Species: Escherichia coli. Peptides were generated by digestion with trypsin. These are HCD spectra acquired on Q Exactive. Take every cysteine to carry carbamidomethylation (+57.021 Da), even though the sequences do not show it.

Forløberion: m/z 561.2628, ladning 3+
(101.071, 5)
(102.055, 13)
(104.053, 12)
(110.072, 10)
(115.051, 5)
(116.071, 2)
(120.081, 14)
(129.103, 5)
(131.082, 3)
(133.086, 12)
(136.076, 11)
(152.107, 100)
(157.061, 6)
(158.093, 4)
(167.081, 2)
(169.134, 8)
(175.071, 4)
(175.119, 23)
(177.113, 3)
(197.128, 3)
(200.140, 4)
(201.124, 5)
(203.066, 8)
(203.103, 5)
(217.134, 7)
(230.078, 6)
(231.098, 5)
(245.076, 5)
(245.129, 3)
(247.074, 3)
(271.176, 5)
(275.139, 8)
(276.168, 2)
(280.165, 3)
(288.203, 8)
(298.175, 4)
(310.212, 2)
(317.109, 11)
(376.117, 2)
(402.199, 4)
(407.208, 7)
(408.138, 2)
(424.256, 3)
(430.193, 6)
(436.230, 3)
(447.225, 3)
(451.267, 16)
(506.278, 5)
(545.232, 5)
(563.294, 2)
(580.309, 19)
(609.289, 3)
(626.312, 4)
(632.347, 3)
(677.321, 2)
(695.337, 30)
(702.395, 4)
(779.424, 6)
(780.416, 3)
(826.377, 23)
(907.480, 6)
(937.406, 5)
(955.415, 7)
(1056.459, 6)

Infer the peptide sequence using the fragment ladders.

The precursor m/z of 561.2628 at charge 3+ translates to a neutral mass of 1680.767 Da.

The y series goes from the C-terminus, and its starting value is water plus a proton (19.018):
y1 175.119: +156.101 = R
y2 288.203: +113.084 = L/I
y3 451.267: +163.064 = Y
y4 580.309: +129.042 = E
y5 695.337: +115.028 = D
y6 826.377: +131.040 = M
y7 955.415: +129.038 = E
y8 1056.459: +101.044 = T
Interval from the last y ion to the full peptide (MH+): 625.31 = an open gap

b series, N-terminal end first, starting from the mass of a proton (1.007):
b2 203.066: +202.059 = a gap that fits A + M, or D + S (order open)
b3 317.109: +114.043 = N
b4 430.193: +113.084 = L/I
b? 626.312: +196.119 = a gap that fits P + V (order open)

Reading, N- to C-terminus: {202.059}NL{196.119}TEMDEYLR (unresolved stretches are given as masses). Leu and Ile weigh the same, so both are written L.

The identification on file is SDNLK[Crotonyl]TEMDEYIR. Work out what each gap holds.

SD weighs 202.059, for the gap of 202.059.
K[Crotonyl] weighs 196.121, for the gap of 196.119.
Peptide mass: 1680.767 Da (calculated).

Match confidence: 0.99
Assigned peaks:
175.119 → y1+
288.203 → y2+
451.267 → y3+
580.309 → y4+
695.337 → y5+
826.377 → y6+
955.415 → y7+
1056.459 → y8+
203.066 → b2+
317.109 → b3+
430.193 → b4+
626.312 → b5+
158.093 → y1-NH3+
271.176 → y2-NH3+
677.321 → y5-H2O+
937.406 → y7-H2O+
609.289 → b5-NH3+
175.071 → a2+
402.199 → a4+
376.117 → int EMD
408.138 → int DEY
424.256 → int NLK[Crotonyl]
102.055 → immonium E
104.053 → immonium M
136.076 → immonium Y